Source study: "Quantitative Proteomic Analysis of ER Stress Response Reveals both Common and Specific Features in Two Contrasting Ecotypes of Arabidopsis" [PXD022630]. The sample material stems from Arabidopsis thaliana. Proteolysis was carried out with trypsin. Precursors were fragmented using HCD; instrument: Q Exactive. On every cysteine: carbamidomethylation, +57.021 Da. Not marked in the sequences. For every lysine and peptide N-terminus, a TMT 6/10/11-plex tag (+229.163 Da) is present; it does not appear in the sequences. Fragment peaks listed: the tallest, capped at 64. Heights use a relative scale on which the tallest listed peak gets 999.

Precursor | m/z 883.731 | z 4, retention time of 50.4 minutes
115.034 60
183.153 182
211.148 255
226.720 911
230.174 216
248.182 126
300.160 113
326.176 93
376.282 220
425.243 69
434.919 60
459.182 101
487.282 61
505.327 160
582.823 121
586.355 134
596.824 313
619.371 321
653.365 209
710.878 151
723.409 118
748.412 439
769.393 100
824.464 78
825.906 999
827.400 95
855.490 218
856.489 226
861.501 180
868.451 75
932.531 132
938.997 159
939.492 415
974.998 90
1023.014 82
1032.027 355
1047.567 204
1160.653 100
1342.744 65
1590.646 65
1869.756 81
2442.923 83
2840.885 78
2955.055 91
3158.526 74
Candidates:
1. QEVHTN[Deamidated]GPVLDDDILADPLVIDAIENEK - uncertain, 50%
2. QEVHTN[Deamidated]GPVLDDDIIADPLVIDAIENEK - uncertain, 50%
Measured neutral mass: 3530.895 Da
Peak annotations, taking the likeliest candidate: internal PL-CO = 183.15, internal PL = 211.15, cleaved tag = 230.17, internal LAD = 300.16, internal DPL = 326.18, y1 = 376.28, internal PVLD = 425.24, internal LDDD = 459.18, b2 = 487.28, y2 = 505.33, b3 = 586.36, b9 2+ = 596.82, y3 = 619.37, b10 2+ = 653.37, b11 2+ = 710.88, b4 = 723.41, y4 = 748.41, b5 = 824.46, b13 2+ = 825.91, y5 = 861.50, y6 = 932.53, b15 2+ = 939.00, b6 = 939.49, b17-H2O 2+ = 1023.01, b17 2+ = 1032.03, y7 = 1047.57, y8 = 1160.65